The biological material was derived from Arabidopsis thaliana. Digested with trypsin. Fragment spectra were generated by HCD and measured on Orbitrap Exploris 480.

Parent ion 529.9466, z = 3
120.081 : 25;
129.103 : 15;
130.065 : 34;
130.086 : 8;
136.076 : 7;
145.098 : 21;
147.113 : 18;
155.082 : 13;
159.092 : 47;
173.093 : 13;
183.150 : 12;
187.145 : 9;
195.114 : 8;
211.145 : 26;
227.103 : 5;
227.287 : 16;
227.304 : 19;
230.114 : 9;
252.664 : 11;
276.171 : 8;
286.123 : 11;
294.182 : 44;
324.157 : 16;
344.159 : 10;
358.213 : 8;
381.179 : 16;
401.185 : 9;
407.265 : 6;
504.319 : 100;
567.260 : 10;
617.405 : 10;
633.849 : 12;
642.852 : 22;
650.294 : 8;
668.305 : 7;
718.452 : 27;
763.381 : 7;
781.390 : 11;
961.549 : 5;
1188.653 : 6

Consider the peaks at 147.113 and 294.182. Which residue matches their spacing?
The gap is 147.069, which matches phenylalanine (F), residue mass 147.068.

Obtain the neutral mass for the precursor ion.
M = (m/z − 1.00728) × 3 = 1586.818 Da.

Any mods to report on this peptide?
No, none to report.

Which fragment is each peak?
y1 +K at 147.113, y2 +F at 294.182, y3 +L at 407.265, y4 +P at 504.319, y4++ at 252.664, y5 +I at 617.405, y6 +T at 718.452, y8 +GW at 961.549, y11++ +PPE at 642.852, b2 +AT at 173.093, b4 +MP at 401.185, y1-H2O at 129.103, y1-NH3 at 130.086, y2-H2O at 276.171, y11-H2O++ at 633.849, b2-H2O at 155.082, b3-H2O at 286.123, a2 at 145.098, internal-IP-CO at 183.150, internal-PP at 195.114, internal-IP at 211.145, internal-PE at 227.103, internal-PPE at 324.157, internal-PLF at 358.213, internal-PPEG at 381.179, internal-PPEGW at 567.260, internal-PPEGWT at 668.305, F immonium at 120.081, W immonium at 159.092

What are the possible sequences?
{"ATMPPEGWTIPLFK": "very high"}

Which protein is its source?
Mannosylglycoprotein endo-beta-mannosidase (EBM, Q75W54), residues 563 to 576 (shared; other genes: 2).